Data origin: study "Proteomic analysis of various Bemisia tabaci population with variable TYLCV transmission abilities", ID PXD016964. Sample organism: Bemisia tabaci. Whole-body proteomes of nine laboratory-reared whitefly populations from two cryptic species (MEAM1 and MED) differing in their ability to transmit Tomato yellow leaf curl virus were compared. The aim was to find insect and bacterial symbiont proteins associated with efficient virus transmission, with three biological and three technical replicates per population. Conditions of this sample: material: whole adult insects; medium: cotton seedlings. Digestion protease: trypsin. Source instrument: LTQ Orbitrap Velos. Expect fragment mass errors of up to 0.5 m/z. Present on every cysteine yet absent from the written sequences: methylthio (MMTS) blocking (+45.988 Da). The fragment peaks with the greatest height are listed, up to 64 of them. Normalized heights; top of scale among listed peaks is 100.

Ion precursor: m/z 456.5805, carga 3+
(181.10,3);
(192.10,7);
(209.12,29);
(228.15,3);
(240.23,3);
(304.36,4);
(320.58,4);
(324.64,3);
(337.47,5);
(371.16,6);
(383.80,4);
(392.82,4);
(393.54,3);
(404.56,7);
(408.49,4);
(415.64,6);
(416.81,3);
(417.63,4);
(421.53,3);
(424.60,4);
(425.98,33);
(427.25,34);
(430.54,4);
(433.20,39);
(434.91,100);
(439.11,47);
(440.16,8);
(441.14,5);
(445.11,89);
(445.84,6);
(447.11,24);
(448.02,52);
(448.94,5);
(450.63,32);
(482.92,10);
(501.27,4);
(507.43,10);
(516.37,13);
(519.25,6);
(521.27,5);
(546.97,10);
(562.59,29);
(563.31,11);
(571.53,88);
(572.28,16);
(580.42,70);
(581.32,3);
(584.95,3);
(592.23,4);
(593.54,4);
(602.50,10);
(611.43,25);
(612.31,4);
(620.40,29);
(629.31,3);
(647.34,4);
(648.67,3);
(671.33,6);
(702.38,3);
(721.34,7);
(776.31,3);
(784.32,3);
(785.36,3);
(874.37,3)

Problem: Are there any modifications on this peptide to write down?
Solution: No.

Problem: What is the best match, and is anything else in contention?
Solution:
1. AHQALAEKDKEK, high, 99%

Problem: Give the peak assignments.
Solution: 181.10 [a(2)], 209.12 [b(2)], 433.20 [y(11) 3+], 450.63 [precursor-H2O 3+], 482.92 [b(9) 2+], 501.27 [y(4)-H2O], 507.43 [y(9)-H2O 2+], 516.37 [y(9) 2+], 519.25 [y(4)], 521.27 [b(5)], 546.97 [b(10) 2+], 580.42 [y(10) 2+], 592.23 [b(6)], 602.50 [b(11)-H2O 2+], 611.43 [b(11) 2+], 629.31 [y(5)-H2O], 647.34 [y(5)], 721.34 [b(7)], 776.31 [y(6)]

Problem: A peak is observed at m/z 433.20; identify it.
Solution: The ion at m/z 433.20 is y(11) 3+, corresponding to the last 11 residues (HQALAEKDKEK), charge 3+.

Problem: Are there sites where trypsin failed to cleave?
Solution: 2; cleavage was missed after K8 and K10.

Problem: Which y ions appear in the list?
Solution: y4, y5, y6, y9, y10 and y11.

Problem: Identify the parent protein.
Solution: Large ribosomal subunit protein mL45 (BEMITA_LOCUS7160, A0A9P0ABG7), residues 164 to 175.